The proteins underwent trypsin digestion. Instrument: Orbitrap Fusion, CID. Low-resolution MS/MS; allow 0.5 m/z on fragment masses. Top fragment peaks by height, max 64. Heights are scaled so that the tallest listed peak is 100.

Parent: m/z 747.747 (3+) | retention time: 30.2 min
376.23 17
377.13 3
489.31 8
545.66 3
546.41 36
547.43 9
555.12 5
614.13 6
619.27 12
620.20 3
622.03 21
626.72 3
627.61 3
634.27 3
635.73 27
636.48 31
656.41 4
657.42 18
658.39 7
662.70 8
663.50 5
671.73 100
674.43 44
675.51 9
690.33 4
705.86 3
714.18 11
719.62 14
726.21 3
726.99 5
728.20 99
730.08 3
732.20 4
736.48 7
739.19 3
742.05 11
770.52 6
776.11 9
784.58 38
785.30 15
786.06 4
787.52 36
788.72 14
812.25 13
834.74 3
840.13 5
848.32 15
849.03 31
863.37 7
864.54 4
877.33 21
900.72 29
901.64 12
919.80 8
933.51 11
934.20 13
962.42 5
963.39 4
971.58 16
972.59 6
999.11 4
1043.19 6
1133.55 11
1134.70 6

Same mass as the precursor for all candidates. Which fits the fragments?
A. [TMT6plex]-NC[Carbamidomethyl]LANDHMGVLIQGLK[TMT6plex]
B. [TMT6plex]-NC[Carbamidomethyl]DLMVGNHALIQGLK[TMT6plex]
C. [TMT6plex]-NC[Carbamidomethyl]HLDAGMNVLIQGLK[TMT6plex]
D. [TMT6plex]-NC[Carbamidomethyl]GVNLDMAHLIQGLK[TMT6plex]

The peptide is [TMT6plex]-NC[Carbamidomethyl]DLMVGNHALIQGLK[TMT6plex] (B). The matched b and y ions number 14 for A, 22 for B, 13 for C and 15 for D.

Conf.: 99%
Assignments:
y1 376.23
y1 isotope 377.13
y2 489.31
y3 546.41
y3 isotope 547.43
b3 619.27
b3 isotope 620.20
b9²⁺ 635.73
y4-H2O 656.41
y4-NH3 657.42
y4-NH3 isotope 658.39
b10²⁺ 671.73
y4 674.43
y4 isotope 675.51
b11²⁺ 728.20
precursor-H2O³⁺ 742.05
y5-NH3 770.52
b12²⁺ 784.58
y5 787.52
y5 isotope 788.72
y13²⁺ 812.25
b13²⁺ 848.32
b5 863.37
b5 isotope 864.54
b14²⁺ 877.33
y6 900.72
y6 isotope 901.64
b15²⁺ 933.51
b6 962.42
y7 971.58
y7 isotope 972.59
b8 1133.55
b8 isotope 1134.70